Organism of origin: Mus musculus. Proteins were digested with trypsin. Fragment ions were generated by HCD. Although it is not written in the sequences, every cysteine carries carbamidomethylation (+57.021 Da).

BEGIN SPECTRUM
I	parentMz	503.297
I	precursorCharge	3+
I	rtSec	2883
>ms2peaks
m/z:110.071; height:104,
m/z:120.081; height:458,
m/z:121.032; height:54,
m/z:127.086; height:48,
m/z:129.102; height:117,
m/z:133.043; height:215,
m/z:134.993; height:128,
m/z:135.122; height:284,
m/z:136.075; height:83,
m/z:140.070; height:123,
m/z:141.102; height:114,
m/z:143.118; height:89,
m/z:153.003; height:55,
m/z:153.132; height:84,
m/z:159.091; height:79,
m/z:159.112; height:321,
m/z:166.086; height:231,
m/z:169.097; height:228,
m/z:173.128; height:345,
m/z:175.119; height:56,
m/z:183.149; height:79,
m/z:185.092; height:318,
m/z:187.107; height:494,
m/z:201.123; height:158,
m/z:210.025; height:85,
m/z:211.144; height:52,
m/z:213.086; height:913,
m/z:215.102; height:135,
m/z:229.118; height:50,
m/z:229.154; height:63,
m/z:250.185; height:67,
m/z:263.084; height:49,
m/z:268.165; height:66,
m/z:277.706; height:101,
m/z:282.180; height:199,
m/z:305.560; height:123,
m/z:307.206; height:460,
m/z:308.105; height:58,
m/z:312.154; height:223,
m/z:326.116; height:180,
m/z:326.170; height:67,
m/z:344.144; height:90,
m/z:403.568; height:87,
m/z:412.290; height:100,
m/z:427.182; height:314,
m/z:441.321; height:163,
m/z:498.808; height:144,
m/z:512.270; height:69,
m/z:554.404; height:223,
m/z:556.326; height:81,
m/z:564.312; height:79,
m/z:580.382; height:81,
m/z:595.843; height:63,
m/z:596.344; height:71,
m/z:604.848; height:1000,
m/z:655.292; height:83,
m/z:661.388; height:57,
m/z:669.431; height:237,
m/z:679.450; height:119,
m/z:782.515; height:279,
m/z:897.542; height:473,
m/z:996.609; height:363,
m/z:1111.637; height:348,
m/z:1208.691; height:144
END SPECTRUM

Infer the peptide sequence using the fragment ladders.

The precursor m/z of 503.297 at charge 3+ translates to a neutral mass of 1506.869 Da.

The y ladder begins at 19.018 (water plus a proton) and is read from the C-terminus:
y1 153.132: +134.114 = K(+6.02)
y2 250.185: +97.053 = P
y3 307.206: +57.021 = G
y4 441.321: +134.115 = K(+6.02)
y5 554.404: +113.083 = L/I
y6 669.431: +115.027 = D
y7 782.515: +113.084 = L/I
y8 897.542: +115.027 = D
y9 996.609: +99.067 = V
y10 1111.637: +115.028 = D
y11 1208.691: +97.054 = P
Going from the last y ion to the whole peptide (MH+): 299.19 = a gap that this step does not resolve

b ladder as read from the N-terminus, with a proton (1.007) as the base:
b2 187.107: +186.100 = possibly S + V
b 512.270: +325.163 = a gap that this step does not resolve

Between the cleavages of b 187.107 and y 1208.691, by the precursor mass: 113.09 = L/I

Result: (186.100 Da)LPDVDLDLK[Label:13C(6)]GPK[Label:13C(6)], incomplete where a mass is shown. Leu and Ile weigh the same, so both are written L.

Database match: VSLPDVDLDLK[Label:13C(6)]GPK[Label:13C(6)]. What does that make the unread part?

186.100 = VS (calculated 186.100)
Total: 1506.870 Da calculated, 1506.869 Da from the precursor.

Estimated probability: 99%
Explained peaks: {"135.122": "y1-H2O", "153.132": "y1", "159.112": "a2", "169.097": "b2-H2O", "173.128": "internal SL-CO", "183.149": "internal LP-CO", "185.092": "internal PD-CO", "187.107": "b2", "201.123": "internal SL", "211.144": "internal LP", "213.086": "internal PD", "215.102": "internal DV", "229.118": "internal DL", "250.185": "y2", "277.706": "y5++", "282.180": "b3-H2O", "307.206": "y3", "312.154": "internal PDV", "326.170": "internal LPD", "344.144": "internal DLD", "403.568": "y11+++", "427.182": "internal PDVD", "441.321": "y4", "498.808": "y9++", "512.270": "b5", "554.404": "y5", "556.326": "y10++", "595.843": "y11-H2O++", "596.344": "y11-H2O++ isotope", "604.848": "y11++", "655.292": "internal PDVDLD", "661.388": "y12++", "669.431": "y6", "782.515": "y7", "897.542": "y8", "996.609": "y9", "1111.637": "y10", "1208.691": "y11"}